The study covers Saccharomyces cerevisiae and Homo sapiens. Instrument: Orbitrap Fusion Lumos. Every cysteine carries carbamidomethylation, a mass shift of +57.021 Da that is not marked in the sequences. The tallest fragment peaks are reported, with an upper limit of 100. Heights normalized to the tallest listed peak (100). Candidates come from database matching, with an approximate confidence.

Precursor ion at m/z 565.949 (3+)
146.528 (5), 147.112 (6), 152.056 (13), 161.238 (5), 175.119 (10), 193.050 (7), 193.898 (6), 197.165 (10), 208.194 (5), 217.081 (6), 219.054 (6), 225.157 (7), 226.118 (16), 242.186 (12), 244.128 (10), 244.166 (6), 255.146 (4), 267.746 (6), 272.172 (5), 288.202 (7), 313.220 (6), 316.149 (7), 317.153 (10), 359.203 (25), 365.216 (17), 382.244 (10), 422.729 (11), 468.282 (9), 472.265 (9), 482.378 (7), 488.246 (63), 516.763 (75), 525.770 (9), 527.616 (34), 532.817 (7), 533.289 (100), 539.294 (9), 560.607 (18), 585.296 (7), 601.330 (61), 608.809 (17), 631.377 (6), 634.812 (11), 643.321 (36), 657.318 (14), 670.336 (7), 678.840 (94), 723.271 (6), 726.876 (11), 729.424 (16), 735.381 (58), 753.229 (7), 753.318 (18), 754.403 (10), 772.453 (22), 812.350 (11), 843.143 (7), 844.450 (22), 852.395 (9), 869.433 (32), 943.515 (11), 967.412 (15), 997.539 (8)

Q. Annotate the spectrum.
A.
533.289,p-H3PO4+++
678.840,y(13)-H3PO4++
488.246,y(4)
601.330,y(5)
735.381,y(14)-H3PO4++
643.321,y(12)-H3PO4++
869.433,b(9)-H3PO4
359.203,y(3)
844.450,y(7)
753.318,b(7)
365.216,y(6)++
608.809,y(11)++
729.424,y(6)
967.412,b(9)
242.186,b(2)
943.515,y(8)
422.729,y(7)++
382.244,b(4)-H3PO4
754.403,b(8)-H3PO4
244.128,int(DK)
175.119,y(1)
472.265,y(8)++
997.539,b(10)-H3PO4
225.157,b(2)-NH3
313.220,b(3)
217.081,int(ES)
272.172,y(2)
255.146,y(2)-NH3

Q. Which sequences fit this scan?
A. KLAS[Phospho]SGEVDKIESPR [fairly high, 90%]; alternatively KLASS[Phospho]GEVDKIESPR [very low, 10%]
The peaks do not settle the modification site.

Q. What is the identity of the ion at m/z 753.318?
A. The peak at m/z 753.318 is the ion b(7), which here means the first 7 residues (KLASSGE), charge 1+.

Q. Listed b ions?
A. b2, b3, b7 and b9.